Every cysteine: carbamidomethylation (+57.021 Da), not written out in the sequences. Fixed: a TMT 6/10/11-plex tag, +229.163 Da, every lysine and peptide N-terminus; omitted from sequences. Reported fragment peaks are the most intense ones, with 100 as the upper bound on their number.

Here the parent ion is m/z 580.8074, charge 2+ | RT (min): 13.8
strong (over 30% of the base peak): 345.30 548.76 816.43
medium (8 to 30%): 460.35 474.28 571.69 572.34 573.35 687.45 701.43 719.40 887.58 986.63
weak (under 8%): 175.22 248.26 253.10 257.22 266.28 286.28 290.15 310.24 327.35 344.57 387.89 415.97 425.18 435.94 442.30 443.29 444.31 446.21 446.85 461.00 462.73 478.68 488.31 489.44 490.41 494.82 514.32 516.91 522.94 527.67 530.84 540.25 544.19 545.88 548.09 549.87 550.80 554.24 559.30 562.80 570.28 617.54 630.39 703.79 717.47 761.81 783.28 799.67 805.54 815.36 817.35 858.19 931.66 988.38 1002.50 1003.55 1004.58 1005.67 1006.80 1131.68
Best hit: DEVQN[Deamidated]AVR, probability 60%
Measured neutral mass: 1159.600 Da
Identified fragments: 175.22 (y1) | 460.35 (y4) | 687.45 (y6) | 474.28 (b2) | 573.35 (b3) | 701.43 (b4) | 887.58 (b6) | 986.63 (b7) | 442.30 (y4-H2O) | 570.28 (y5-H2O) | 446.21 (a2) | 345.30 (y3 or b1) | 816.43 (y7 or b5) | 571.69 (prec-H2O++)

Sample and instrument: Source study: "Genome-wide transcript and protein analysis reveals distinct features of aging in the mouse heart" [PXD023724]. Species sampled: Mus musculus. The sample: strain: Diversity Outbred; material: heart; mixed in run: 10 mice of ages 6, 12 and 18 months, both sexes. Proteins were subjected to digestion with trypsin. Setup: Orbitrap Fusion, CID. The fragment scans are low resolution (about ±0.5 m/z).